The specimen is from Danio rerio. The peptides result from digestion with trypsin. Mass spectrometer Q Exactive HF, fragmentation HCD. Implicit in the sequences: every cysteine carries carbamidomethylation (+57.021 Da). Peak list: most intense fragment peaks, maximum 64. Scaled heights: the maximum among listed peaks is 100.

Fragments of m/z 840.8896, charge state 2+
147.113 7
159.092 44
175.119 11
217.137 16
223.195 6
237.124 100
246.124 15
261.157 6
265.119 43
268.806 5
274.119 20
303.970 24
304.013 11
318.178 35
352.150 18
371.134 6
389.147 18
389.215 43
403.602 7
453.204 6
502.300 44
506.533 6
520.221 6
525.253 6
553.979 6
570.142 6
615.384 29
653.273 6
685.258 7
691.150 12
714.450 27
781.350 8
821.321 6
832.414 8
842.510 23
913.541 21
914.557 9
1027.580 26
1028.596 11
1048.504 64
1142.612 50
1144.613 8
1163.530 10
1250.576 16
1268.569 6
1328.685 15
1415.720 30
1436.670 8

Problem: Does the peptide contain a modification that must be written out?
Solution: No modification to report.

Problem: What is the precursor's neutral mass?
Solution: That works out to 1679.765 Da: (m/z − 1.00728) × 2.

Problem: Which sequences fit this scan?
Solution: MLWSDPGIQEAYDR [0.99]

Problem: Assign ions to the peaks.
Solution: 159.092 [W immonium] | 175.119 [y1] | 217.137 [a2] | 371.134 [internal WSD-H2O] | 389.147 [internal WSD] | 453.204 [y3] | 781.350 [y6] | 1048.504 [y9] | 1163.530 [y10] | 1250.576 [y11] | 1436.670 [y12]
Likely co-fragmented peptide: TYSWDNAQVILAGNK (2+), giving 147.113 [y1] | 261.157 [y2] | 265.119 [b2] | 318.178 [y3] | 352.150 [b3] | 389.215 [y4] | 502.300 [y5] | 615.384 [y6] | 714.450 [y7] | 842.510 [y8] | 913.541 [y9] | 1142.612 [y11] | 1415.720 [y13]